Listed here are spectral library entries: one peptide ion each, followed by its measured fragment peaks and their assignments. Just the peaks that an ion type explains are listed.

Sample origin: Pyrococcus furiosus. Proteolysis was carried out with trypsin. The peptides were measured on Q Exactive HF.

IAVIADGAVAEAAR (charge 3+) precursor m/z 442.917
  517.273|100 y5
  446.235|52 y4
  317.193|44 y3
  175.119|41 y1
  284.198|19 b3
  157.134|18 a2
  616.342|18 y6
  158.092|15 y1-NH3
  244.094|11 internal ADG
  315.129|6 internal ADGA
  272.124|5 internal AEA
  229.130|5 y2-NH3
  859.426|4 y9
  640.372|4 b7
  930.463|3 y10
How sure: 99%

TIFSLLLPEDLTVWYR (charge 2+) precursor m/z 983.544
  1178.587|100 y9
  187.145|35 a2
  215.140|33 b2
  1291.673|26 y10
  837.463|23 y6
  544.315|21 b5-H2O
  431.230|21 b4-H2O
  330.182|20 internal IFS-H2O
  1404.756|18 y11
  175.119|12 y1
  120.082|11 imm. F
  657.399|10 b6-H2O
  524.263|9 y3
  348.193|9 internal IFS
  342.131|9 internal PED
  449.241|8 b4
  952.493|8 y7
  314.208|7 internal SLL
  201.124|7 internal SL
  362.208|7 b3
  235.109|6 internal FS
  461.278|6 internal IFSL
  296.198|6 internal SLL-H2O
  562.325|6 b5
  455.215|5 internal LPED
  197.129|5 b2-H2O
  338.183|5 y2
  534.330|4 a5
  261.160|4 internal IF
  1160.580|4 y9-H2O
  507.233|3 y3-NH3
  724.375|3 y5
  675.410|3 b6
  344.198|3 b3-H2O
  1161.569|3 y9-NH3
  623.328|3 y4
  217.099|3 internal FS-H2O
  233.165|3 internal IF-CO
How sure: 99%

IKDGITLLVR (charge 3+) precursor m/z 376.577
  387.272|100 y3
  274.187|49 y2
  175.119|48 y1
  500.355|38 y4
  414.238|14 b4
  601.400|13 y5
How sure: 99%